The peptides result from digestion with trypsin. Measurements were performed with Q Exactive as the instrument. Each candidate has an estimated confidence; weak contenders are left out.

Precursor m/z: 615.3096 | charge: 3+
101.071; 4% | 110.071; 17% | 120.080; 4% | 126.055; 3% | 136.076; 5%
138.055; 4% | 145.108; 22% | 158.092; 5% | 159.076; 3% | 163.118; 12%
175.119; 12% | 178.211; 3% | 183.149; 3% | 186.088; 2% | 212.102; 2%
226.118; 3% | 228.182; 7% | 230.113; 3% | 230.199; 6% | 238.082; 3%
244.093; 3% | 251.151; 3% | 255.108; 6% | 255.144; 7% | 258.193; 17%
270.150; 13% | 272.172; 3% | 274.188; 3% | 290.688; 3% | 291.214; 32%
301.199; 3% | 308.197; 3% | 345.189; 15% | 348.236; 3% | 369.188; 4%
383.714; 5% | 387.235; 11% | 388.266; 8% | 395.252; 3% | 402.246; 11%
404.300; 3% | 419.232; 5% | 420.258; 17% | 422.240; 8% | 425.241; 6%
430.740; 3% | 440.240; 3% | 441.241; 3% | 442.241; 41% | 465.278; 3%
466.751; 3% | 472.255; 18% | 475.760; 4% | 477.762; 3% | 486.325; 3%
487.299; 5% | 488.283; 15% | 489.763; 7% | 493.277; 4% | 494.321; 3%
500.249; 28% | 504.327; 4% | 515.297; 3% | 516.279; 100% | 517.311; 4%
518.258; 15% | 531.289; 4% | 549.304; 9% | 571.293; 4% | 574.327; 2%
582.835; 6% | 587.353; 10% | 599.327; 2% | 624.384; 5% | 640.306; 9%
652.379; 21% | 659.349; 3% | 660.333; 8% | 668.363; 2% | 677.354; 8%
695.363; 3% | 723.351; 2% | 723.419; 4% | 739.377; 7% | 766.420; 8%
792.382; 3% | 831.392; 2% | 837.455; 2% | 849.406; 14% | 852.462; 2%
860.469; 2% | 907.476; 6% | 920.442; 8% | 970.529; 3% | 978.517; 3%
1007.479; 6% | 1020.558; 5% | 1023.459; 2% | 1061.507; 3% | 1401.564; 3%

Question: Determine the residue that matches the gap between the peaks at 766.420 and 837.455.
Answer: The spacing comes out at 71.035. That corresponds to alanine (A), residue mass 71.037.

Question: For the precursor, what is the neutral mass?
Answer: Multiplying (m/z − 1.00728) by 3 gives a neutral mass of 1842.907 Da.

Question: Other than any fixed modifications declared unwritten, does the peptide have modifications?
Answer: Yes. Mods: an iTRAQ 4-plex tag on the N-terminus and an iTRAQ 4-plex tag on K15.

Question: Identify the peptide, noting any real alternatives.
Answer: [iTRAQ4plex]-AEPPLNASAGDQEEK[iTRAQ4plex]
ID confidence: highly likely, 90%
Other candidates: none

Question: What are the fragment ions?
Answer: {"y1": 291.214, "y2": 420.258, "y3": 549.304, "y4": 677.354, "y5": 792.382, "y6": 849.406, "y7": 920.442, "y8": 1007.479, "b2": 345.189, "b3": 442.241, "b5": 652.379, "b6": 766.420, "b7": 837.455, "y1-NH3": 274.188, "y2-H2O": 402.246, "y3-H2O": 531.289, "y4-H2O": 659.349, "y4-NH3": 660.333, "y6-H2O": 831.392, "b8-NH3": 907.476, "a5": 624.384, "internal-ASA-H2O": 212.102, "internal-ASA": 230.113, "internal-AGD": 244.093, "internal-PPL": 308.197, "internal-PPLN": 422.240, "internal-PPLNA": 493.277, "immonium Q": 101.071, "tag ion": 145.108}

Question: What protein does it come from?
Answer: Hypoxia up-regulated protein 1 (Hyou1, Q9JKR6), residues 926 to 940.

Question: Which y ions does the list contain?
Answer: y1, y2, y3, y4, y5, y6, y7 and y8.